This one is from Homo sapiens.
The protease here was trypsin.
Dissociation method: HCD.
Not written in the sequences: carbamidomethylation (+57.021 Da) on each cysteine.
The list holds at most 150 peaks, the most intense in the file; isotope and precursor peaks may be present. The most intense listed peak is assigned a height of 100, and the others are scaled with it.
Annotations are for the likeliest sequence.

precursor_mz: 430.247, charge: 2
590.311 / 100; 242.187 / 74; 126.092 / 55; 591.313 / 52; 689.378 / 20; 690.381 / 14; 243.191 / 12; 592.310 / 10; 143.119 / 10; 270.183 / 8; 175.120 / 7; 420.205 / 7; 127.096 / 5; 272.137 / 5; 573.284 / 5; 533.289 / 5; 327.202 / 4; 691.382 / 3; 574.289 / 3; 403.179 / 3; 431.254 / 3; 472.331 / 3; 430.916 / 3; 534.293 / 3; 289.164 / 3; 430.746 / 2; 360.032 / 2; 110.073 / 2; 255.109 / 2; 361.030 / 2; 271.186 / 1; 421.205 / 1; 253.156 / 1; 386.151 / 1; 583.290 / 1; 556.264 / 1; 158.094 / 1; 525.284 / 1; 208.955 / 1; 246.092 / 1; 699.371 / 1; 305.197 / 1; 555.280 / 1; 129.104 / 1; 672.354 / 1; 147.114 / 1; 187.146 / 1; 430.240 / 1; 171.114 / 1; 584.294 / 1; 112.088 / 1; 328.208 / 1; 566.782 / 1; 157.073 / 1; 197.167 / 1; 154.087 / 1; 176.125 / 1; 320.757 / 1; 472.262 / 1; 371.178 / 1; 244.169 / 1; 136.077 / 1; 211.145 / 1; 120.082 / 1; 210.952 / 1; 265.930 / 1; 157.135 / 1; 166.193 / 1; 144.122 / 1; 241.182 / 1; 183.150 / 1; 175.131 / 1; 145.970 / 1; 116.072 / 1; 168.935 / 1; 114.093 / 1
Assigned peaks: 175.12: y1 +R, 289.16: y2 +N, 420.21: y3 +M, 533.29: y4 +L, 590.31: y5 +G, 689.38: y6 +V, 171.11: b1 +[+42.0106]-K, 270.18: b2 +V, 327.20: b3 +G, 158.09: y1-NH3, 272.14: y2-NH3, 403.18: y3-NH3, 573.28: y5-NH3, 672.35: y6-NH3, 253.16: b2-NH3, 143.12: a1, 242.19: a2, 246.09: MN internal, 112.09: immonium R-NH3, 144.12: a1 13C, 176.13: y1 13C, 243.19: a2 13C, 271.19: b2 13C, 328.21: b3 13C, 421.21: y3 13C, 534.29: y4 13C, 574.29: y5-NH3 13C, 591.31: y5 13C, 690.38: y6 13C, 691.38: y6 13C2
Sequences that fit:
* [+42.0106]-KVGLMNR [99%]
PTMs: acetylation on the N-terminus
Elemental formula: C36H66N12O10S
Calculated monoisotopic mass: 858.4746 Da
Species: Homo sapiens
Residues the ladder does not order: none